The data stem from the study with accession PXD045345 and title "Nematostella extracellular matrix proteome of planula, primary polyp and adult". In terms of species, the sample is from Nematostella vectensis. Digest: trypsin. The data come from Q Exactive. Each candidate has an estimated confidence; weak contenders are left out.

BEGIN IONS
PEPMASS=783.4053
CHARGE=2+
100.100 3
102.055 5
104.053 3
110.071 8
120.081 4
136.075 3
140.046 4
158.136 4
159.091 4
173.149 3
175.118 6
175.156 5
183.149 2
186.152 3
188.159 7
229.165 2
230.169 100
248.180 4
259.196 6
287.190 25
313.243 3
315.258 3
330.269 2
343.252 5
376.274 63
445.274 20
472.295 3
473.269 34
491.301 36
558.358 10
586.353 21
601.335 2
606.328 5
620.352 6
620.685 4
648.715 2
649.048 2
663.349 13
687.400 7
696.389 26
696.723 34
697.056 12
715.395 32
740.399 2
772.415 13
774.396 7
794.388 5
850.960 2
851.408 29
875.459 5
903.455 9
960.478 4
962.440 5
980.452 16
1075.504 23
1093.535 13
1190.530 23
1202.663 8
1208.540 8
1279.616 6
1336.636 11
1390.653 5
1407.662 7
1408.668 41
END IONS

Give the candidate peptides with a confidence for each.
(+229.16)-GWLEGMGDDK(+229.16), probability 0.99

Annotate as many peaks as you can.
230.169 cleaved tag, 376.274 y1, 491.301 y2, 473.269 b2, 715.395 b4, 851.408 y6, 287.190 b1, 1075.504 b8, 1190.530 b9, 586.353 b3, 445.274 a2, 980.452 y7, 772.415 b5, 1093.535 y8, 663.349 y4, 558.358 a3, 903.455 b6, 687.400 a4, 774.396 prec-H2O 2+, 259.196 a1, 1279.616 y9, 794.388 y5, 102.055 Imm-E, 606.328 y3, 875.459 a6, 962.440 y7-H2O, 159.091 Imm-W, 960.478 b7, 104.053 Imm-M

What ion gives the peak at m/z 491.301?
m/z 491.301 = y2; the last 2 residues (DK), charge 1+.

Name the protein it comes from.
C2 domain-containing protein (NEMVEDRAFT_v1g98802, A7RZG6), residues 1630 to 1639.

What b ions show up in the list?
b1, b2, b3, b4, b5, b6, b7, b8 and b9.

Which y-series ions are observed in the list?
y1, y2, y3, y4, y5, y6, y7, y8 and y9.